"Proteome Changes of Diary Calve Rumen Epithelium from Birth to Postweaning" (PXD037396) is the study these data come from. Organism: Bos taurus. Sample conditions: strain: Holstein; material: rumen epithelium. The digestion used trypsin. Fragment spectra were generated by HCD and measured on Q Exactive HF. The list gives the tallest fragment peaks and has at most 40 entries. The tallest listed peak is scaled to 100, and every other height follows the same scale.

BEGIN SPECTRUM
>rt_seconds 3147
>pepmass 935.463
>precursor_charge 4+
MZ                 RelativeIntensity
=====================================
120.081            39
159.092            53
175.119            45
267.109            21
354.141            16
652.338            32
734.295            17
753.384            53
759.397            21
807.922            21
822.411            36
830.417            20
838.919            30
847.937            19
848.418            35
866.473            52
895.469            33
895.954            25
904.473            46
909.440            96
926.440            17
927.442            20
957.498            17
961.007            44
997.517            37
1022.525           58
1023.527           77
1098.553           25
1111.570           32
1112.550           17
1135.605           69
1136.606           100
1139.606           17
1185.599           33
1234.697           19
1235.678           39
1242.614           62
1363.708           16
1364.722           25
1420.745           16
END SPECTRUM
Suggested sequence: EHSLIKPYHGIGSSSTLLWDFQGSTMLTSQYVR
Match probability: 0.90
PTMs: none | Chemical formula: C168H256N44O51S | Monoisotopic mass: 3737.8512 Da | Intensity explained: 48% | Bonds covered: 14 of 32 | From protein: LMAN2 protein (LMAN2, A6QP36) | Measured neutral mass: 3737.823 Da | Stretches of unproven order: E1-H2, L4-T16, W19-D20, F21-Q22, S29-V32
Labelled peaks: 175.12 -> y1+ | 652.34 -> y5+ | 753.38 -> y6+ | 866.47 -> y7+ | 997.52 -> y8+ | 1098.55 -> y9+ | 1185.60 -> y10+ | 1242.61 -> y11+ | 267.11 -> b2+ | 354.14 -> b3+ | 847.94 -> b16++ | 904.47 -> b17++ | 961.01 -> b18++ | 1111.57 -> b20++ | 838.92 -> b16-H2O++ | 895.47 -> b17-H2O++ | 895.95 -> b17-NH3++ | 120.08 -> Imm-F | 159.09 -> Imm-W
Looks chimeric with: FDGGEEVLISGEFNSLR/2 at m/z 934.96, with 734.30 -> b7+ | 822.41 -> y7+ | 909.44 -> y8+ | 1022.53 -> y9+ | 1135.61 -> y10+